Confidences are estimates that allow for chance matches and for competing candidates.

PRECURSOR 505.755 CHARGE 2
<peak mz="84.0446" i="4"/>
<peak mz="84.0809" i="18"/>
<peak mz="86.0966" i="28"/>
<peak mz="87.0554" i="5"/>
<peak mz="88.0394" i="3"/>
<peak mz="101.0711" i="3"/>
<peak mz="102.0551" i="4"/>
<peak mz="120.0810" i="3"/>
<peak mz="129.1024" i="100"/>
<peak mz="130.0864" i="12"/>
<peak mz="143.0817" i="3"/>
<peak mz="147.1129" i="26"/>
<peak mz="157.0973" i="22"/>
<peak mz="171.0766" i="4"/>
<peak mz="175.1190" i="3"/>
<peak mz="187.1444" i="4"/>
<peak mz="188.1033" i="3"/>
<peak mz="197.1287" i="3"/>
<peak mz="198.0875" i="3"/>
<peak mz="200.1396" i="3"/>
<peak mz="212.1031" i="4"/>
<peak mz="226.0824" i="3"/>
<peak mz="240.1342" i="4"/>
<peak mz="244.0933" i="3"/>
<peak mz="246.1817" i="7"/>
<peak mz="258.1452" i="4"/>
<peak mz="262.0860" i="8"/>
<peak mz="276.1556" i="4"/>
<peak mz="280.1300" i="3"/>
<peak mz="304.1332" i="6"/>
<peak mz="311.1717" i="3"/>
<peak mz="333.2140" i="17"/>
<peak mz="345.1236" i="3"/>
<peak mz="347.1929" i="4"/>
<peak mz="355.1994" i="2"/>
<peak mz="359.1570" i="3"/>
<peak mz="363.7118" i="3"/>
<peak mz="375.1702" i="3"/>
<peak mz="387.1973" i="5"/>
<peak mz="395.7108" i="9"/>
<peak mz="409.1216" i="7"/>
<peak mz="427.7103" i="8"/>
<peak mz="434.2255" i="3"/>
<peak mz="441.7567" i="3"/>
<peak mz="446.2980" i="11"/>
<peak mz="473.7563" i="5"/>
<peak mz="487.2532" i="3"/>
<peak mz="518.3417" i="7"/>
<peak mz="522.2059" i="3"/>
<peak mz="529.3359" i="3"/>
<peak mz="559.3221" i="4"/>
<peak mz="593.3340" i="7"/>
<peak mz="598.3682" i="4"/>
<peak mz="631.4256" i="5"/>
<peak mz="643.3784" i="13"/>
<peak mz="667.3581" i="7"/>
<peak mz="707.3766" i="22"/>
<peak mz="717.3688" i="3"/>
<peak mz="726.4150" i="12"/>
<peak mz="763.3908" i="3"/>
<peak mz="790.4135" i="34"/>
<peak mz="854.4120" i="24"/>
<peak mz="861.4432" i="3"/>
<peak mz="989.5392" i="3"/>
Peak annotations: y1 +K at 147.1129, y2 +V at 246.1817, y3 +S at 333.2140, y4 +I at 446.2980, y5 +M[Oxidation] at 593.3340, y6 +N at 707.3766, y7 +M[Oxidation] at 854.4120, y7²⁺ at 427.7103, b2 +GV at 157.0973, b3 +M[Oxidation] at 304.1332, y1-NH3 at 130.0864, y5-CH4SO at 529.3359, y6-CH4SO at 643.3784, y7-CH4SO at 790.4135, y7-CH4SO²⁺ at 395.7108, b3-CH4SO at 240.1342, a2 at 129.1024, prec-CH4SO²⁺ at 473.7563, int(M[Oxidation]N) at 262.0860, int(NM[Oxidation]I) at 375.1702, int(M[Oxidation]NM[Oxidation]) at 409.1216, int(M[Oxidation]NM[Oxidation]I) at 522.2059, imm(K-NH3) at 84.0809, imm(L/I) at 86.0966, imm(N) at 87.0554
Best match: GVM[Oxidation]NM[Oxidation]ISVK
Probability correct: 0.99
Alternatives: none
PTMs: oxidation on M3 and oxidation on M5
Calculated monoisotopic mass: 1009.4936 Da
Matched intensity: 74%
Measured neutral mass: 1009.495 Da

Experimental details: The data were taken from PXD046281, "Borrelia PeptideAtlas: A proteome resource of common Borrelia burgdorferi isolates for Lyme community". The material is from Borreliella burgdorferi. The sample: run type: fraction series; strain: B31-5A4; extract: total proteome, high pH reversed-phase fractionation; fraction: fraction 12.